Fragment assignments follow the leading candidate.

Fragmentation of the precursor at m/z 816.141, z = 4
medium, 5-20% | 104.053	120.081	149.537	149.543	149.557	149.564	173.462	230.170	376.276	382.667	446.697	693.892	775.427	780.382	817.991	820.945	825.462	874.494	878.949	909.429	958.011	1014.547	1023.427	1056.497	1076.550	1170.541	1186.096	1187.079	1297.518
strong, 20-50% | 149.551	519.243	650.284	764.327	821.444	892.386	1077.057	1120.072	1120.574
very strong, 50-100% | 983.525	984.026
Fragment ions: 104.053 [immonium M]; 120.081 [immonium F]; 230.170 [intact tag]; 519.243 [b(2)]; 650.284 [b(3)]; 764.327 [b(4)]; 780.382 [y(6)]; 820.945 [y(11)++]; 821.444 [y(11)++ 13C]; 892.386 [b(5)]; 909.429 [y(7)]; 983.525 [y(14)++]; 984.026 [y(14)++ 13C]; 1023.427 [b(6)]; 1056.497 [y(8)]; 1076.550 [y(16)++]; 1077.057 [y(16)++ 13C]; 1120.072 [y(17)++]; 1120.574 [y(17)++ 13C]; 1170.541 [y(9)]
ID: [TMT6plex]-C[Carbamidomethyl]EMNQMSGEPLDK[TMT6plex]LNFEAINFC[Carbamidomethyl]R (prob. 90%)
Elemental formula: C133[13C]8H223N35[15N]2O43S4
Explained intensity: 69%
Cleavages seen: 12 of 22
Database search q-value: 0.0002
Source protein: Long-chain-fatty-acid--CoA ligase ACSBG2 (ACSBG2, Q5FVE4)
Position in protein: 561-583
Species: Homo sapiens
Measured neutral mass: 3260.535 Da
Residues whose order the peaks leave open: C1-E2, G8-E9, P10-D12, K13-L14, A18-R23

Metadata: The material is from Homo sapiens. Experimental condition: material: sperm from semen; clinical group: normal. Protease: trypsin. Setup: Orbitrap Fusion, HCD.